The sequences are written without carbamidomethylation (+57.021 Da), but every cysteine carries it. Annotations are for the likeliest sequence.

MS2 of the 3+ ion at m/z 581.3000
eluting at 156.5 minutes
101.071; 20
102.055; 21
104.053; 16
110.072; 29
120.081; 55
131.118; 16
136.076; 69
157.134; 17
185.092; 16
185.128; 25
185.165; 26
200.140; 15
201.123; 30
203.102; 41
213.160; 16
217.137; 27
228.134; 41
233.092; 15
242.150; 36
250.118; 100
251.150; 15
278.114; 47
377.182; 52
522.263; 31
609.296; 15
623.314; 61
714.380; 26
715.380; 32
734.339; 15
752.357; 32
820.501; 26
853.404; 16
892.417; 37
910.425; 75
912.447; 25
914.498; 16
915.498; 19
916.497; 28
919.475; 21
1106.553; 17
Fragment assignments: 101.071 Imm-Q, 102.055 Imm-E, 136.076 Imm-Y, 185.092 y2-H2O, 185.165 internal VL-CO, 203.102 y2, 213.160 internal VL, 242.150 internal LQ, 250.118 a2, 278.114 b2, 377.182 b3, 522.263 y4, 623.314 y5, 734.339 y6-H2O, 752.357 y6, 853.404 y7, 892.417 y8-H2O, 910.425 y8, 1106.553 y10-H2O
Suggested sequence: NYVLQTLGTETYRPS (prob. 99%)
Molecular formula: C77H120N20O26 | Precursor error: +5.7 ppm | Matched intensity: 59% | Bond coverage: 8 of 14 | Protein's organism: Homo sapiens

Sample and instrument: Sample from Homo sapiens. The fragments were produced by HCD.